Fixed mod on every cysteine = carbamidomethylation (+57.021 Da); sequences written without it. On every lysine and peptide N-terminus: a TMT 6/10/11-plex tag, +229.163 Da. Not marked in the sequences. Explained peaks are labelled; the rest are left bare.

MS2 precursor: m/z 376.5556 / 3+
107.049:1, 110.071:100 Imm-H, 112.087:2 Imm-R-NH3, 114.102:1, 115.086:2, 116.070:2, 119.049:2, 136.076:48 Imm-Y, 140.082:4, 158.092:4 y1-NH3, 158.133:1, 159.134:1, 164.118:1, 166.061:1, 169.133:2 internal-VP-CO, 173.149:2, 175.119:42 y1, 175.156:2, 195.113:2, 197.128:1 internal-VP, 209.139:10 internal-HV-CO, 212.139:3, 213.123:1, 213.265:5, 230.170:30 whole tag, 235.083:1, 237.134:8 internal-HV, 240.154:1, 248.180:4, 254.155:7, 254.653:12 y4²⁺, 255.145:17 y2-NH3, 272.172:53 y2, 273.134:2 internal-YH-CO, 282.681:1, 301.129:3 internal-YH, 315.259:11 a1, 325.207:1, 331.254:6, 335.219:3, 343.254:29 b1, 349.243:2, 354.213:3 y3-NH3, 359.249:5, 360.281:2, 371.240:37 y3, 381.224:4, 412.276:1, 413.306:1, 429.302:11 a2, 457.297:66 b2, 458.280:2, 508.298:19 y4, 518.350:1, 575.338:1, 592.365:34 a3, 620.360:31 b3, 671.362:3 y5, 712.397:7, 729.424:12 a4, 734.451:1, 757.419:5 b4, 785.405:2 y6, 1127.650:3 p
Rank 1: LNYHVPR - 99%
Modified residues: only the fixed ones; Calculated monoisotopic mass: 1126.6450 Da; Mass error: -0.0 ppm; Intensity explained: 88%; Cleavages seen: 6 of 6; Protein: Glutamine--fructose-6-phosphate aminotransferase [isomerizing] 1 (GFPT1, Q06210); Termini: one end was not made by the enzyme; Stretches of unproven order: none

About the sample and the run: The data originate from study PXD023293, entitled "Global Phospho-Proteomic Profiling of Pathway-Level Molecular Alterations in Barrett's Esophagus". Organism(s): Homo sapiens. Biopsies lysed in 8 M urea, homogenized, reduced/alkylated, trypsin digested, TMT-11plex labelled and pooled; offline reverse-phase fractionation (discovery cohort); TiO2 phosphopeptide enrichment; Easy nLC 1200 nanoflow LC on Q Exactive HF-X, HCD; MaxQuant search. Digestion enzyme: trypsin. The spectra were recorded on Q Exactive HF-X. The peak lists were processed by MaxQuant, which moves fragments of known charge to their 1+ m/z.